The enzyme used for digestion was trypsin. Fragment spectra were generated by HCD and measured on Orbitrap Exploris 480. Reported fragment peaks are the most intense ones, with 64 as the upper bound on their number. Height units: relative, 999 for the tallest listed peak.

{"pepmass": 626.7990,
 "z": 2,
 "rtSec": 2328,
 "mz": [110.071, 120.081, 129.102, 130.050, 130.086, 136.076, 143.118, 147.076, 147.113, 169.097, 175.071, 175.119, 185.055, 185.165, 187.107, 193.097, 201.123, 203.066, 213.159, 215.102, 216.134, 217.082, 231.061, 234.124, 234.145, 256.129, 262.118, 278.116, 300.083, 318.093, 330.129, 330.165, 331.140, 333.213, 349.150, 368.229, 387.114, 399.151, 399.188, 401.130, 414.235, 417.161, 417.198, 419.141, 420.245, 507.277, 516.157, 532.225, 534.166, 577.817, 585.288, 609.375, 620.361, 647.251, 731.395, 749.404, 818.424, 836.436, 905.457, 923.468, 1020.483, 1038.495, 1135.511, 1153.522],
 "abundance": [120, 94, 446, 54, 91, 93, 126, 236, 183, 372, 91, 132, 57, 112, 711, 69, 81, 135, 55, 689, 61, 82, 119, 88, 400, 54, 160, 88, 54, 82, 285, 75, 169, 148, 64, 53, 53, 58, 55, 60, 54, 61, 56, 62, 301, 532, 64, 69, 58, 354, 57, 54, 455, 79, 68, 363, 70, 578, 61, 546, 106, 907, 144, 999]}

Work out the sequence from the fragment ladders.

The precursor appears at m/z 626.7990 with charge 2+; its neutral mass is 1251.583 Da.

y ladder, read from the C-terminal end, beginning with water plus a proton (19.018):
y1 147.113: +128.095 = K
y2 234.145: +87.032 = S
y3 333.213: +99.068 = V
y4 420.245: +87.032 = S
y5 507.277: +87.032 = S
y6 620.361: +113.084 = L/I
y7 749.404: +129.043 = E
y8 836.436: +87.032 = S
y9 923.468: +87.032 = S
y10 1038.495: +115.027 = D
y11 1153.522: +115.027 = D
Remainder from the last y ion to MH+: 99.07 = V

Here is the b series, read from the N-terminus and starting from a proton (1.007):
b2 215.102: +214.095 = perhaps D + V (order unknown)
b3 330.129: +115.027 = D
b4 417.161: +87.032 = S

The peptide that matches is VDDSSELSSVSK, with a calculated mass of 1251.583 Da. Note that the steps do not separate L from I.

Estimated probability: 99%
Fragment matches: 1153.52 = y11, 1038.50 = y10, 187.11 = a2, 215.10 = b2, 836.44 = y8, 923.47 = y9, 507.28 = y5, 620.36 = y6, 129.10 = y1-18, 234.15 = y2, 749.40 = y7, 420.25 = y4, 330.13 = b3, 147.08 = internal SS-28, 147.11 = y1, 333.21 = y3, 1135.51 = y11-18, 203.07 = internal DS, 231.06 = internal DD, 1020.48 = y10-18, 130.09 = y1-17, 175.07 = internal SS, 217.08 = internal SE, 318.09 = internal DDS, 201.12 = internal LS, 330.17 = internal SEL, 818.42 = y8-18, 731.40 = y7-18, 419.14 = internal DSSE, 216.13 = y2-18, 417.16 = b4, 905.46 = y9-18, 399.15 = b4-18, 185.06 = internal DS-18, 417.20 = internal SSEL, 300.08 = internal DDS-18